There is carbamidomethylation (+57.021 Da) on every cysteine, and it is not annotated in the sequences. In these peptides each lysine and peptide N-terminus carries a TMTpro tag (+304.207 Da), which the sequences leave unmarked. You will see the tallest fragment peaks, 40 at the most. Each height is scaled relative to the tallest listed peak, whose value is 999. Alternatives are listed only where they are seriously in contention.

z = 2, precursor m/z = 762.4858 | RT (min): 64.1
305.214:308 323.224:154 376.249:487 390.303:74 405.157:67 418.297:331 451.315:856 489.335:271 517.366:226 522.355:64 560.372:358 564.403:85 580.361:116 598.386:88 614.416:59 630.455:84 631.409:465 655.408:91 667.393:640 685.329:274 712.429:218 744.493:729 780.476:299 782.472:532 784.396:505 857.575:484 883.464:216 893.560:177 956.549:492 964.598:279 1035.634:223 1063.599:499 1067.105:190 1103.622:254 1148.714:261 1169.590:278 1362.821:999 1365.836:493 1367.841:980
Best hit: AIAALISEK - confident
Modified residues: only the fixed ones; Calculated monoisotopic mass: 1522.9580 Da; Mass error: -0.6 ppm; Intensity explained: 45%; Protein: DnaJ homolog subfamily C member 10 (DNAJC10, Q8IXB1); Location: 770-778; Observed mass: 1522.957 Da
Identified fragments:
- tag ion, 305.214
- b(1), 376.249
- y(1), 451.315
- b(2), 489.335
- b(3), 560.372
- y(2), 580.361
- b(4), 631.409
- y(3), 667.393
- b(5), 744.493
- y(4), 780.476
- b(6), 857.575
- y(5), 893.560
- y(6), 964.598
- y(7), 1035.634
- y(8), 1148.714

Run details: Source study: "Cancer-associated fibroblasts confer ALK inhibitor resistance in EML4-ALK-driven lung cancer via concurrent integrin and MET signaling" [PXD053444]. Biological source: Homo sapiens. Experimental condition: run type: fraction series; extract: whole proteome (no phospho-enrichment); tmt channels: vehicle (DMSO) or ALK inhibitor (AL1), monoculture or coculture with fibroblasts, 4 replicates each; fraction: 24. The proteins were cleaved with trypsin. Note that the instrument was Q Exactive.